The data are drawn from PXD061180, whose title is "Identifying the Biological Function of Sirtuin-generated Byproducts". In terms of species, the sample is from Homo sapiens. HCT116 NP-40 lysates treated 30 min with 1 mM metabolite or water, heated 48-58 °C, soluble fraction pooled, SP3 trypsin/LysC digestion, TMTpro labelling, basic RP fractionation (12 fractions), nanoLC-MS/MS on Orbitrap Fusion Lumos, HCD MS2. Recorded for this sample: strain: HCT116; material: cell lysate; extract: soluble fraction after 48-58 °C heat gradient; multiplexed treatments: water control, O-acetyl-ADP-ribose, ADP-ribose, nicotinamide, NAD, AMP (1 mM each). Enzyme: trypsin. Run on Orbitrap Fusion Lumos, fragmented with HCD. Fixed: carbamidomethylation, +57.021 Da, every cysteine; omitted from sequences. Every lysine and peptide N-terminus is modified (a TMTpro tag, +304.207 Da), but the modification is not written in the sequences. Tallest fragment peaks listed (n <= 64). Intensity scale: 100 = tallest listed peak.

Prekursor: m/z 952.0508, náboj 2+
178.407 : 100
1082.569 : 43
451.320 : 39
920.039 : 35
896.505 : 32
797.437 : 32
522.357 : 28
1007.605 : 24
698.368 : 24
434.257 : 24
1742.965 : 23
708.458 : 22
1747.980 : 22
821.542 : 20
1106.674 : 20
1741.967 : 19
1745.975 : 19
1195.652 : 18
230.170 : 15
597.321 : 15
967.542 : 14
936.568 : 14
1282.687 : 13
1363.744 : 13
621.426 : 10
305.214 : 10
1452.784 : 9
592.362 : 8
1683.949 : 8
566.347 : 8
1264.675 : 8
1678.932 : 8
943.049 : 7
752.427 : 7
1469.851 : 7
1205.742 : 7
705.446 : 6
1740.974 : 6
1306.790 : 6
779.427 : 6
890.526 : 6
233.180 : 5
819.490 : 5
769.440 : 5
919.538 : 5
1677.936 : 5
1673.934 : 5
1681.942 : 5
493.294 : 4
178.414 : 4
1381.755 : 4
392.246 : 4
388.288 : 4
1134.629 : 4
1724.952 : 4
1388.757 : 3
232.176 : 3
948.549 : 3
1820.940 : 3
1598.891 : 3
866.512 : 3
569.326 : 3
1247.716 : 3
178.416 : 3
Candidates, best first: {"EYTVVADISVAK": "fairly confident, 90%"}
Modifications: only the fixed ones
Molecular formula: C74[13C]14H145N15[15N]4O26
Intensity explained: 57%
Observed mass: 1902.087 Da
Specificity: one end was not made by the enzyme
Stretches of unproven order: none
Identified fragments:
305.214,intact tag
434.257,b1
451.320,y1
522.357,y2
569.326,a2
597.321,b2
621.426,y3
698.368,b3
708.458,y4
769.440,a4
779.427,b4-H2O
797.437,b4
821.542,y5
896.505,b5
919.538,y6-NH3
936.568,y6
943.049,precursor-H2O^2
967.542,b6
1007.605,y7
1082.569,b7
1106.674,y8
1195.652,b8
1205.742,y9
1264.675,b9-H2O
1282.687,b9
1306.790,y10
1363.744,b10-H2O
1381.755,b10
1452.784,b11
1469.851,y11